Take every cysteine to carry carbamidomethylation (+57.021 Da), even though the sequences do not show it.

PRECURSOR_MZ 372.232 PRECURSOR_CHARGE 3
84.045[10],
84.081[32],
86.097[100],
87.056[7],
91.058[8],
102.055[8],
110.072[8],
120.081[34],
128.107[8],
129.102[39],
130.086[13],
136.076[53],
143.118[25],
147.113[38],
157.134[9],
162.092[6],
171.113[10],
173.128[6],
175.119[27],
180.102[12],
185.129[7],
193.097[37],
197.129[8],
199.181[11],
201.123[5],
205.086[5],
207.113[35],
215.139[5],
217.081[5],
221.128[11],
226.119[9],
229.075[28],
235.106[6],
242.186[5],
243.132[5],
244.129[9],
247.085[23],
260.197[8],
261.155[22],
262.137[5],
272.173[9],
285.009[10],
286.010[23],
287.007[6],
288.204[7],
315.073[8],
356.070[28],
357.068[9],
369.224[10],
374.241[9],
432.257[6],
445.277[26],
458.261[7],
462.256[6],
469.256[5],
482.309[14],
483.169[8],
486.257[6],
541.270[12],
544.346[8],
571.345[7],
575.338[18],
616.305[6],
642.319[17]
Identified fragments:
147.11	y1
261.16	y2
374.24	y3
445.28	y4
544.35	y5
242.19	b2
458.26	b4
571.35	b5
129.10	y1-H2O
130.09	y1-NH3
244.13	y2-NH3
84.05	imm E-H2O
84.08	imm K-NH3
86.10	imm L/I
87.06	imm N
102.06	imm E
ID: LKSEIVALNK (0.99)
PTMs: none
Elemental formula: C50H91N13O15
Calculated mass: 1113.6758 Da
Explained intensity: 35%
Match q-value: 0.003
From protein: Ras-specific guanine nucleotide-releasing factor 2 (Rasgrf2, P70392)
Location: 178-187
Observed mass: 1113.674 Da
Residues the ladder does not order: L1-K2, S3-E4

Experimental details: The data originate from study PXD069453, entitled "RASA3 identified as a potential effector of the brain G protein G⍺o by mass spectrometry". The sample analysed here came from Mus musculus. The peptides result from digestion with trypsin. Data were collected with HCD fragmentation on Q Exactive Plus.